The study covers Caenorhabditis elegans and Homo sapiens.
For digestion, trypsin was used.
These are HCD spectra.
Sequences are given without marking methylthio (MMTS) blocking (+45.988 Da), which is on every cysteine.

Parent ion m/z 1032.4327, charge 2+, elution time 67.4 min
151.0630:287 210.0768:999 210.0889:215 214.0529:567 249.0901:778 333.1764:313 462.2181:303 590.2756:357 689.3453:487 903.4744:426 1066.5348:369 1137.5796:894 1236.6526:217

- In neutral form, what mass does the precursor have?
  The expression (m/z − 1.00728) × 2 evaluates to 2062.851 Da.

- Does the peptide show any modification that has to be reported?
  Yes, the peptide carries oxidation on M2.

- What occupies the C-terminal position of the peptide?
  Lysine, symbol K.

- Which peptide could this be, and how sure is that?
  #1 TM(+15.99)EGDCEVAYTIVQEGEK, 99%

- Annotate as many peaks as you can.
  1137.5796: y10 | 249.0901: b2 | 689.3453: y6 | 903.4744: y8 | 1066.5348: y9 | 590.2756: y5 | 333.1764: y3 | 462.2181: y4 | 1236.6526: y11

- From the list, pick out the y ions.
  y3, y4, y5, y6, y8, y9, y10 and y11.

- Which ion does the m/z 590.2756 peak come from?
  m/z 590.2756 corresponds to y5, i.e. the last 5 residues (QEGEK), charge 1+.

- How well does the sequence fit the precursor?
  By calculation the m/z is 1032.4339, which means an error of -1.2 ppm.

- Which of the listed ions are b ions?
  b2.